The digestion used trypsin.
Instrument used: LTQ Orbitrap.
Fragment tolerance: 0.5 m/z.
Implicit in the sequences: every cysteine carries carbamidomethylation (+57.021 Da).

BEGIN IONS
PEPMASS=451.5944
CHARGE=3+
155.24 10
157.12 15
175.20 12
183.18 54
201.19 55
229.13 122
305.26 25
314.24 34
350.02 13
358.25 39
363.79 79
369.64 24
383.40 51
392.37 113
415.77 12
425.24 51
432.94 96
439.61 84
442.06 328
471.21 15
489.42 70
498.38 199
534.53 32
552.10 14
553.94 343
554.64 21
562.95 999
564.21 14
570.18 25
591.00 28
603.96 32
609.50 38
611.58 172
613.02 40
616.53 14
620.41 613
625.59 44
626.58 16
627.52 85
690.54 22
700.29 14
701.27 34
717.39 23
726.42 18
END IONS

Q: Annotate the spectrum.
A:
y3 +VHK: 383.40
y5 +PF: 627.52
y5^2: 314.24
y6^2 +R: 392.37
y7^2 +V: 442.06
y8^2 +L: 498.38
y9^2 +E: 562.95
y10^2 +D: 620.41
b2 +LD: 229.13
b3 +E: 358.25
b6^2 +LVR: 363.79
b10^2: 603.96
y9-H2O^2: 553.94
y10-H2O^2: 611.58
a2: 201.19

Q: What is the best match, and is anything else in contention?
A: {"LDELVRPFVHK": "99%"}

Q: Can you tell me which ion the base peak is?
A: m/z: 562.95 | Ion: y9^2 | Description: the last 9 residues (ELVRPFVHK), charge 2+

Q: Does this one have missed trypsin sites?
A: Missed cleavages: none.

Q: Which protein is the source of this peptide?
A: TOG domain-containing protein (OsJ_05362, A3A338), residues 541 to 551; it is shared, with other genes numbering 4.

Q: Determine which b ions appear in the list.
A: b2, b3, b6 and b10.